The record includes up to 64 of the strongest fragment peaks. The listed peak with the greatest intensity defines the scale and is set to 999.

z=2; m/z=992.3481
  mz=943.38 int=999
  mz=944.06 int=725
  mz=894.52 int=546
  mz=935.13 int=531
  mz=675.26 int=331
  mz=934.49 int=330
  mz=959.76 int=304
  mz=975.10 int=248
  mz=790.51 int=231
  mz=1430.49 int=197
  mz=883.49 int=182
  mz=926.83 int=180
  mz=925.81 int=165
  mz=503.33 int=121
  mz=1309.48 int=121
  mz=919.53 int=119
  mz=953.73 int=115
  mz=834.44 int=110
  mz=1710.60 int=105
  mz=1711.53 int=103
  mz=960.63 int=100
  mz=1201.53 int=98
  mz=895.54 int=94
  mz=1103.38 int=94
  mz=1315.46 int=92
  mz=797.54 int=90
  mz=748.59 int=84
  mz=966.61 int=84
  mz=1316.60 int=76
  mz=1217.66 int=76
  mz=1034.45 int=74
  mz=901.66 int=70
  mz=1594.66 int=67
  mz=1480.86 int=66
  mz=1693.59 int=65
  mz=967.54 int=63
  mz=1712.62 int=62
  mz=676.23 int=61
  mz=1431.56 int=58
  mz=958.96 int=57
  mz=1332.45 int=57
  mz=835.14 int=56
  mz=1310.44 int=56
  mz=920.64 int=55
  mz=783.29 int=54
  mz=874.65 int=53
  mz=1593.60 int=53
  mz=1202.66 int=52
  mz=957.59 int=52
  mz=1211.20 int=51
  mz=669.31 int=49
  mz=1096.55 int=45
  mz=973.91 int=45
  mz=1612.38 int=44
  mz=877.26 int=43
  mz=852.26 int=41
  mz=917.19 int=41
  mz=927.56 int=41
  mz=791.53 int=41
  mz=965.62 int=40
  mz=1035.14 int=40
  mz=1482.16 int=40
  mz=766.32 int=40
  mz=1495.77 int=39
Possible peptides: {"AFGDYDNS(ph)DEDGDNDVR": "very high, 99%"}
PTMs: phosphorylation on S8; Formula: C76H107N22O39P; Backbone bonds with an ion: 11 of 16; Precursor neutral mass: 1982.682 Da; Stretches of unproven order: A1-F2, G3-D4, G12-D13, N14-D15, V16-R17
Marked peaks: y4 at 503.33; y6 at 675.26; y7 at 790.51; y8 at 919.53; y9 at 1034.45; y10 at 1201.53; y11 at 1315.46; y12 at 1430.49; y13 at 1593.60; y13^2 at 797.54; y15^2 at 883.49; b6 at 669.31; b7 at 783.29; b11 at 1309.48; b15 at 1710.60; y10-98 at 1103.38; y11-98 at 1217.66; y12-98 at 1332.45; y13-98 at 1495.77; y13-98^2 at 748.59; y15-98^2 at 834.44; b7-17 at 766.32; b8-98 at 852.26; b10-98 at 1096.55; b15-17 at 1693.59; precursor-98^2 at 943.38; y6+i at 676.23; y7+i at 791.53; y8+i at 920.64; y10+i at 1202.66; b11+i at 1310.44; y11+i at 1316.60; y12+i at 1431.56; b15+i at 1711.53

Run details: The sample under study is from Arabidopsis thaliana. Guard cell protoplasts, TCA precipitation, urea lysis, reduction/alkylation, Lys-C/trypsin digestion, HAMMOC titania phosphopeptide enrichment, nanoLC C18 (80 min gradient), LTQ-Orbitrap DDA. Experimental condition: material: guard cell protoplasts; extract: phosphopeptide enrichment (HAMMOC titania). Digest: trypsin. The mass spectrometer was LTQ Orbitrap. Fragments were measured at unit resolution, so match them within 0.5 m/z.